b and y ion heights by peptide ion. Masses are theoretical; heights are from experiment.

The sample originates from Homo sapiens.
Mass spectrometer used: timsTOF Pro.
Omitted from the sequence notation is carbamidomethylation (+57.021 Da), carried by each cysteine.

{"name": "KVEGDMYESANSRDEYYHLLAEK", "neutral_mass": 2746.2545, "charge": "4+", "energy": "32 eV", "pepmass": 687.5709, "peak_mz": [276.155, 347.193, 355.713, 357.213, 414.235, 437.245, 460.277, 529.262, 573.361, 583.298, 612.764, 660.302, 710.420, 734.330, 762.378, 819.400, 823.365, 854.918, 856.365, 873.483, 898.434, 952.408, 962.955, 1019.428, 1036.546, 1044.487, 1087.958, 1144.500, 1165.589, 1167.521, 1260.553], "rel": [43, 42, 47, 54, 21, 47, 42, 34, 27, 10, 45, 35, 21, 39, 42, 100, 61, 44, 35, 28, 17, 42, 33, 27, 21, 37, 43, 25, 14, 21, 29], "assignment": ["y2", "y3", "y6 2+", "b3", "b4", "y7 2+", "y4", "b5", "y5", "y9 2+", "b11 2+", "b6", "y6", "b13 2+", "y12 2+", "y13 2+", "b7", "y14 2+", "b15 2+", "y7", "y15 2+", "b8", "y16 2+", "b17 2+", "y8", "y17 2+", "b18 2+", "b19 2+", "y9", "y19 2+", "y21 2+"]}

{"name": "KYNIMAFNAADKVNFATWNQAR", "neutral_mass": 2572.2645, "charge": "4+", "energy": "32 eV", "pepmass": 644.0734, "peak_mz": [292.166, 325.670, 361.189, 374.215, 388.196, 406.208, 488.258, 491.744, 519.293, 527.263, 650.333, 674.337, 684.342, 721.370, 725.365, 760.884, 775.385, 790.898, 796.402, 846.422, 853.424, 864.432, 868.439, 899.951, 926.958, 962.477, 982.482, 993.490, 1107.533, 1334.696], "rel": [24, 32, 15, 21, 14, 39, 100, 36, 21, 27, 21, 29, 9, 20, 13, 25, 36, 27, 21, 18, 17, 31, 25, 18, 12, 12, 11, 12, 6, 3], "assignment": ["b2", "b5 2+", "b6 2+", "y3", "y6 2+", "b3", "y4", "b8 2+", "b4", "b9 2+", "b5", "y5", "b12 2+", "b6", "y12 2+", "y13 2+", "y6", "b14 2+", "y14 2+", "y7", "y15 2+", "b15 2+", "b7", "b16 2+", "y16 2+", "y17 2+", "b8", "y8", "y9", "y11"]}

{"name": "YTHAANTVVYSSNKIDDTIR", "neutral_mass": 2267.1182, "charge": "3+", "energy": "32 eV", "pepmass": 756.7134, "peak_mz": [265.118, 389.251, 402.177, 473.214, 504.278, 544.251, 560.775, 619.305, 656.331, 658.294, 705.865, 732.389, 759.342, 768.876, 805.923, 858.410, 882.931, 898.463, 933.981, 957.479, 974.527, 1002.511, 1061.559, 1410.722], "rel": [78, 50, 52, 77, 72, 88, 22, 48, 85, 83, 37, 89, 18, 65, 54, 45, 65, 96, 73, 53, 65, 100, 51, 45], "assignment": ["b2", "y3", "b3", "b4", "y4", "b5", "b10 2+", "y5", "y11 2+", "b6", "y12 2+", "y6", "b7", "b14 2+", "y14 2+", "b8", "b16 2+", "y16 2+", "y17 2+", "b9", "y8", "y18 2+", "y9", "y12"]}